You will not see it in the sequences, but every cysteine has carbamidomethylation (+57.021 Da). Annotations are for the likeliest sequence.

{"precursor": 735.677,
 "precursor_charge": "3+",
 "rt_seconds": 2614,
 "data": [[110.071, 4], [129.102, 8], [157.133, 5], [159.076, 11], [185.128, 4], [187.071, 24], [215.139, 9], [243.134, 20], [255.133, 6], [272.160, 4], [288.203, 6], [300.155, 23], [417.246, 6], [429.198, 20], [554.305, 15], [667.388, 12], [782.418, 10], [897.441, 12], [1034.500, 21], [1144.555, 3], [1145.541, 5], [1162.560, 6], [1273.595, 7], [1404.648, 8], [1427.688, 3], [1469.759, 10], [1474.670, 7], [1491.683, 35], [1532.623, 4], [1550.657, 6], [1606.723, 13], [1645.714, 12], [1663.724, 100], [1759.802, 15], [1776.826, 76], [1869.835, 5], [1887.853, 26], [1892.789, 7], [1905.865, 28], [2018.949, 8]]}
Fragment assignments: immonium H 110.071; internal AL-CO 157.133; a_2 159.076; internal AL 185.128; b_2 187.071; internal LE-CO 215.139; internal LE 243.134; a_3 272.160; y_2 288.203; b_3 300.155; y_3 417.246; b_4 429.198; y_4 554.305; y_5 667.388; y_6 782.418; y_7 897.441; y_8 1034.500; y_9-H2O 1144.555; y_9-NH3 1145.541; y_9 1162.560; y_10-NH3 1273.595; y_11 1404.648; y_12-NH3 1474.670; y_12 1491.683; y_13 1606.723; y_15-NH3 1759.802; y_15 1776.826; y_16-H2O 1887.853; y_16 1905.865; y_17 2018.949
Best match: DALEIGDSNQQHDDIHERL
Reliability: 99%
Stretches of unproven order: D1-A2, I5-G6, N9-Q10, R18-L19

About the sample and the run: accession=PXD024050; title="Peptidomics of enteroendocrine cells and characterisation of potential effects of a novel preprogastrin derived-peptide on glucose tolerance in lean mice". Sample: Mus musculus. FACS-sorted cells or tissue homogenised in 6 M guanidine HCl, 80% acetonitrile precipitation, HLB µElution SPE, reduction and alkylation; nano-flow LC-MS/MS on Q Exactive Plus, data-dependent acquisition, PEAKS identification. No protease was used to prepare these peptides.